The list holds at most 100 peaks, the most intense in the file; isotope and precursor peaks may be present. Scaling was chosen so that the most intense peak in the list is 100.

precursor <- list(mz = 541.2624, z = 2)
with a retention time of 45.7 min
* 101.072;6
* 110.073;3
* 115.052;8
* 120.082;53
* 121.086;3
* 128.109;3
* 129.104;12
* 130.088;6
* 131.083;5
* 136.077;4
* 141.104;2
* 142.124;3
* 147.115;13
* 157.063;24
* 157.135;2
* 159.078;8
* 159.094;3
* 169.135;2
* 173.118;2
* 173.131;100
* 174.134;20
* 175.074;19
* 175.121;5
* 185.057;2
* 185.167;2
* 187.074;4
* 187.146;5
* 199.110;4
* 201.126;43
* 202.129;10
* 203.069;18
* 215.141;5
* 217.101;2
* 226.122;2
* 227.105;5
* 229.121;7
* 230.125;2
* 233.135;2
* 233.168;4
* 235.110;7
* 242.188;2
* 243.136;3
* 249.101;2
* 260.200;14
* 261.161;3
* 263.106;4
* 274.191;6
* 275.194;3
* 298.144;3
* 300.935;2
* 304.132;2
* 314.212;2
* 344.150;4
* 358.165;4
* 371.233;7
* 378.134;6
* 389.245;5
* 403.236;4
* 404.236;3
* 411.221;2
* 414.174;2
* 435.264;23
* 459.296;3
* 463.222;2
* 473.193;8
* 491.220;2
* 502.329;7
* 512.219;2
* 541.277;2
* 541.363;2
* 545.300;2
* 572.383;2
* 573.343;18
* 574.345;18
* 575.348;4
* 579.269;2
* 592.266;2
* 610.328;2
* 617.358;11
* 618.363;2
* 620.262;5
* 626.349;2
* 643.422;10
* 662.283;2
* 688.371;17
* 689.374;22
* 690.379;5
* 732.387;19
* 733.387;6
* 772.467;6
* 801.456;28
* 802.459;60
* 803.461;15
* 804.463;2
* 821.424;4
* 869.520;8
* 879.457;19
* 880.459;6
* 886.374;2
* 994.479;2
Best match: SDFDDIEIK
Confidence: near certain, 99%
PTMs: none
Error: +11.8 ppm
Observed mass: 1080.510 Da
Identified fragments:
imm F 120.082
a2 175.074
y6 732.387
y7 879.457
b2 203.069
y2 260.200
y1 147.115
y1-H2O 129.104
y5 617.358
int(DDIE) 473.193
y3-H2O 371.233
y4 502.329
y1-NH3 130.088
y7 isotope 880.459
int(DFD) 378.134
y6 isotope 733.387
y3 389.245
int(DDI) 344.150
int(DIE) 358.165
imm F isotope 121.086
y5 isotope 618.363
y8 994.479
int(FDDI) 491.220
y2-H2O 242.188
b2-H2O 185.057

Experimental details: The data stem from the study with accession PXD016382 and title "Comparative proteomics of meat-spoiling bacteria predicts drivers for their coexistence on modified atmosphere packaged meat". Digestion: trypsin. Instrument used: Q Exactive HF-X. Fragmentation used: HCD.